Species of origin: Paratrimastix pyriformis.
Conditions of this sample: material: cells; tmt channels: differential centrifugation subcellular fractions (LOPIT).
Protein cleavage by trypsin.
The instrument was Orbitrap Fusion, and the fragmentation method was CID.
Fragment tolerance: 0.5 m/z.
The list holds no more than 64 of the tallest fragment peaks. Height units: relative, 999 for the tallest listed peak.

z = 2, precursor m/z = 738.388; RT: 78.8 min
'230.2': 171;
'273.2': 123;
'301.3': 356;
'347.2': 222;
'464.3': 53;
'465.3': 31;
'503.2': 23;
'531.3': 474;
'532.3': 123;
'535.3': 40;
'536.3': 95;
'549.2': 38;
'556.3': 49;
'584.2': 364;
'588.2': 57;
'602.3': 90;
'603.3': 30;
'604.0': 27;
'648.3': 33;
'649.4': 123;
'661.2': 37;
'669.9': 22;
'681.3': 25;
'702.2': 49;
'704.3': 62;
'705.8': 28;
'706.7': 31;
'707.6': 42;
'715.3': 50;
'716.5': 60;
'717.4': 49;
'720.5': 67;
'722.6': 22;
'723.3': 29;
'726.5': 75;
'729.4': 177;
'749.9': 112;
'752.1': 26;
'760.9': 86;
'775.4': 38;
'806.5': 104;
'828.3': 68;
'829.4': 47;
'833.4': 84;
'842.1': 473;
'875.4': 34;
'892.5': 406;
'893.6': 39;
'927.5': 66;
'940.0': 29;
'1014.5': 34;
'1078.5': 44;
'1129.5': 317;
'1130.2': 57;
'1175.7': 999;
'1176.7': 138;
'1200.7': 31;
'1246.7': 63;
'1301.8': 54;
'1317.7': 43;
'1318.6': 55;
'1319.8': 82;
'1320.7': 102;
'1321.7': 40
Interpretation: (+229.16)-APGEPFVSDATR
Est. probability: 99%
Also possible: none
Chemical formula: C62[13C]4H103N16[15N]O21
Matched intensity: 52%
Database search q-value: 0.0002
Residues the ladder does not order: G3-E4
Identified fragments:
y11: 1175.7
y8: 892.5
b4: 584.2
b1: 301.3
b9: 1129.5
y3: 347.2
prec-H2O^2+: 729.4
y11 isotope: 1176.7
a1: 273.2
b6: 828.3
b7: 927.5
b11: 1301.8
a4: 556.3
b6 isotope: 829.4
y10: 1078.5
y8 isotope: 893.6
y5: 549.2
y8-NH3: 875.4
b8: 1014.5
y6: 648.3
b10: 1200.7
b5: 681.3